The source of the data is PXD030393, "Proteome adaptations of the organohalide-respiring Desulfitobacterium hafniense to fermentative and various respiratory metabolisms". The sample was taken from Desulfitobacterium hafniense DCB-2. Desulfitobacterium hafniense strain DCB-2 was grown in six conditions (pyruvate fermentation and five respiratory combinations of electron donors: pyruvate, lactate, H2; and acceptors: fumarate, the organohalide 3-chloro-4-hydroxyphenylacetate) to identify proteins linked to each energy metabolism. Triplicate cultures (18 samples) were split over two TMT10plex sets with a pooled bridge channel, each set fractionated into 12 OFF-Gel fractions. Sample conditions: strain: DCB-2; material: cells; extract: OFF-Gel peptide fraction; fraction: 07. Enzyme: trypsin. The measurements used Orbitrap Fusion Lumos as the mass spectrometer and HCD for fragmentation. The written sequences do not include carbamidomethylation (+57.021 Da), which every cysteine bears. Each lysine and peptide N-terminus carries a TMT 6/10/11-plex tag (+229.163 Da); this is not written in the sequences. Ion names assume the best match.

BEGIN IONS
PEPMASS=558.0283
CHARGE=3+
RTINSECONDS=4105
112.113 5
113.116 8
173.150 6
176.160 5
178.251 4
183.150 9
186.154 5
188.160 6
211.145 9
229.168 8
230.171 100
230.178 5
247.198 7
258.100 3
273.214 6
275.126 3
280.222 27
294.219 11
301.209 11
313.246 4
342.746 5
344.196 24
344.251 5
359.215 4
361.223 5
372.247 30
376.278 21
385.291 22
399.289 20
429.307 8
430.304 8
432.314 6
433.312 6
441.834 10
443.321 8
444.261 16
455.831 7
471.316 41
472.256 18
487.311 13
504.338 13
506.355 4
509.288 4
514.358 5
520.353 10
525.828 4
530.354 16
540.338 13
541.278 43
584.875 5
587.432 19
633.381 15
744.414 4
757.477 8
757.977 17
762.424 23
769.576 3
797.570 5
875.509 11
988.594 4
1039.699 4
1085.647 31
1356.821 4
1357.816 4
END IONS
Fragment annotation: 230.171: cleaved tag, 294.219: b1++, 342.746: b2++, 376.278: y1, 399.289: b3++, 455.831: b4++, 487.311: y2-NH3, 504.338: y2, 520.353: b5++, 584.875: b6++, 587.432: b1, 633.381: y3, 744.414: y4-H2O, 762.424: y4, 769.576: a3, 797.570: b3, 875.509: y5, 988.594: y6, 1039.699: b5, 1085.647: y7
Rank 1: KPLIEEQK
Confidence: firm
Alternatives: none close
Modified residues: only the fixed ones; Molecular formula: C68[13C]12H137N14[15N]3O20; Monoisotopic mass: 1671.0539 Da; Precursor error: +5.5 ppm; Share of listed intensity explained: 41%; Backbone bonds with an ion: 7 of 7; Protein: Polynucleotide adenylyltransferase region (Dhaf_3428, B8FPL4); Species: Desulfitobacterium hafniense; Order taken from the database: none